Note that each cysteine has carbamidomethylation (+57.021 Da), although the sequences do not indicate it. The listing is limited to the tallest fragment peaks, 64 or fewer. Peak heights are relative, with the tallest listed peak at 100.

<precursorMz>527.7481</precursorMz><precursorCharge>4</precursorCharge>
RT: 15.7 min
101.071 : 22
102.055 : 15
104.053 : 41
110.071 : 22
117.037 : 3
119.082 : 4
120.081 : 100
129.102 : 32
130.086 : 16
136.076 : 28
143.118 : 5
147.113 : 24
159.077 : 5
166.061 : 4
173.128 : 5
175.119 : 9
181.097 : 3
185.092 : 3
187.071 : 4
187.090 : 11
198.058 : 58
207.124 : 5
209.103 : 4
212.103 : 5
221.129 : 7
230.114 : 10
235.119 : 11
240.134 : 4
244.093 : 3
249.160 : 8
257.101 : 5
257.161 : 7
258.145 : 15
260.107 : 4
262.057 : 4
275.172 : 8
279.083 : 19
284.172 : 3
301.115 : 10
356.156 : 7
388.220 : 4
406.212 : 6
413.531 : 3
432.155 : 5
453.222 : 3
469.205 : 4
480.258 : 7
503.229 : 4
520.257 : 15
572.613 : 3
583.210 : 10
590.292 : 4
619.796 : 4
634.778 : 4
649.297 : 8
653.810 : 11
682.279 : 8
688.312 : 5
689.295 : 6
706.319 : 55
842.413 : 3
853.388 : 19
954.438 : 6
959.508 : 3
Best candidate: MM(ox)PHANKVTQTFGENMQK
ID confidence: 0.75
Other contenders: M(ox)MPHANKVTQTFGENMQK (prob. 0.25)
The peaks do not settle the modification site.
Protein's organism: Mus musculus
Measured neutral mass: 2106.963 Da
Annotation for the first candidate: y1 147.11; y2 275.17; y3 406.21; y4 520.26; y5 649.30; y6 706.32; y7 853.39; y8 954.44; b2 279.08; b4(2+) 257.10; y1-H2O 129.10; y1-NH3 130.09; y2-H2O 257.16; y2-NH3 258.15; y4-NH3 503.23; y6-H2O 688.31; y6-NH3 689.30; y8-NH3(2+) 469.21; internal GE-CO 159.08; internal GE 187.07; internal PH-CO 207.12; internal HA 209.10; internal TQ-H2O 212.10; internal TQ 230.11; internal PH 235.12; internal EN 244.09; internal MQ 260.11; internal GEN 301.12; internal GENM 432.16; immonium Q 101.07; immonium E 102.06; immonium M 104.05; immonium H 110.07; immonium F 120.08

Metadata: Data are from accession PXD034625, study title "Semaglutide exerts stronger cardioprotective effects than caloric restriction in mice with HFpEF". Taxon: Mus musculus. The sample: material: blood plasma. Enzyme used for proteolysis: trypsin. Fragmentation was done with HCD.